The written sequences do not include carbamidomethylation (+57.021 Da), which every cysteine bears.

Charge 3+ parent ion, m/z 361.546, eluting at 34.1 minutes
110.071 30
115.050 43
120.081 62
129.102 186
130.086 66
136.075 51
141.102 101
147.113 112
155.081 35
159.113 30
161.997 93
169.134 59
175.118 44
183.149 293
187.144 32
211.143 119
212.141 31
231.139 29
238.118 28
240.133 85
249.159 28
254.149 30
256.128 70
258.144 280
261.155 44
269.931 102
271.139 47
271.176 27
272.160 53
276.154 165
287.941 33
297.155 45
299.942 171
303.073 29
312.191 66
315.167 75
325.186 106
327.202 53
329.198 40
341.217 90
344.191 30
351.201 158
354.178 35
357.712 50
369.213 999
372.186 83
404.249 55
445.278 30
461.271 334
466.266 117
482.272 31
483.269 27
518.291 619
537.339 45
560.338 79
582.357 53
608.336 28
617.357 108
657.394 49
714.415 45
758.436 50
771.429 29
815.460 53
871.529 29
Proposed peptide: PLTGPVK(+114.04)EK, very strong
Theoretical neutral mass: 1081.6132 Da | Matched intensity: 62% | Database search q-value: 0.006 | Specificity: one end was not made by the enzyme
Assigned peaks: 147.113 y1, 276.154 y2, 518.291 y3, 617.357 y4, 714.415 y5, 357.712 y5^2, 771.429 y6, 211.143 b2, 312.191 b3, 369.213 b4, 466.266 b5, 129.102 y1-H2O, 130.086 y1-NH3, 258.144 y2-H2O, 351.201 b4-H2O, 183.149 a2, 341.217 a4, 155.081 internal GP, 238.118 internal TGP-H2O, 254.149 internal GPV, 256.128 internal TGP, 272.160 internal LTG, 344.191 internal K(+114.04)E-CO, 354.178 internal K(+114.04)E-H2O, 372.186 internal K(+114.04)E

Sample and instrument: Sample source (organism): Mus musculus. The sample: material: tibialis anterior muscle (pooled); extract: diGly (K-ε-GG) ubiquitin remnant peptide enrichment. Protease for the digest: trypsin. Measured on Orbitrap Fusion Lumos (HCD).